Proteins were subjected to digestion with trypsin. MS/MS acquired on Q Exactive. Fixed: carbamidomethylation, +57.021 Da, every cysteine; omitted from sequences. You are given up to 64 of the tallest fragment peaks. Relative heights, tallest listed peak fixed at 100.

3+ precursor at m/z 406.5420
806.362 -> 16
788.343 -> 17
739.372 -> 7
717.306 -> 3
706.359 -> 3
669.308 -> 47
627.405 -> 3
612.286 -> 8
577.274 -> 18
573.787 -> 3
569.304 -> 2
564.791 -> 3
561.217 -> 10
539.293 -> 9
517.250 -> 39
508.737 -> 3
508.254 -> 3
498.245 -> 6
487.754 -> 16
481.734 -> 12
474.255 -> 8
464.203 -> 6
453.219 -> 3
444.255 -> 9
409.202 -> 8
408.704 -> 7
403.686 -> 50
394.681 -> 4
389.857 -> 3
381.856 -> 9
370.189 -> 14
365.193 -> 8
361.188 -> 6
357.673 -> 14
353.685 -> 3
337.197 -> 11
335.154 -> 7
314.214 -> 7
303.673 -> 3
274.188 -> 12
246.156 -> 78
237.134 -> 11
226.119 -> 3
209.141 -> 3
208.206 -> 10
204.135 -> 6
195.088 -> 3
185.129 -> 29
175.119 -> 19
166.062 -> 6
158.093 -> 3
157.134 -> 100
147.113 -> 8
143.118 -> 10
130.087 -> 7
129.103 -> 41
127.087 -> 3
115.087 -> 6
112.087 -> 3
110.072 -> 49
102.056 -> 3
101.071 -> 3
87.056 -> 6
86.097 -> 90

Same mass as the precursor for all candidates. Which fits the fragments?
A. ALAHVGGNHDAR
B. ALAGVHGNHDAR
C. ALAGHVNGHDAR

B (ALAGVHGNHDAR).

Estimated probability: 99%
Identified fragments: 86.097 [imm L/I] | 87.056 [imm N] | 110.072 [imm H] | 112.087 [imm R-17] | 157.134 [a2] | 158.093 [y1-17] | 175.119 [y1] | 185.129 [b2] | 195.088 [internal HG] | 209.141 [internal VH-28] | 237.134 [internal VH] | 246.156 [y2] | 303.673 [b7^2+] | 335.154 [y6^2+] | 361.188 [y3] | 365.193 [internal AGVH] | 394.681 [y7-18^2+] | 403.686 [y7^2+] | 453.219 [y8^2+] | 481.734 [y9^2+] | 498.245 [y4] | 508.254 [y10-18^2+] | 508.737 [y10-17^2+] | 517.250 [y10^2+] | 564.791 [y11-18^2+] | 573.787 [y11^2+] | 612.286 [y5] | 669.308 [y6] | 788.343 [y7-18] | 806.362 [y7]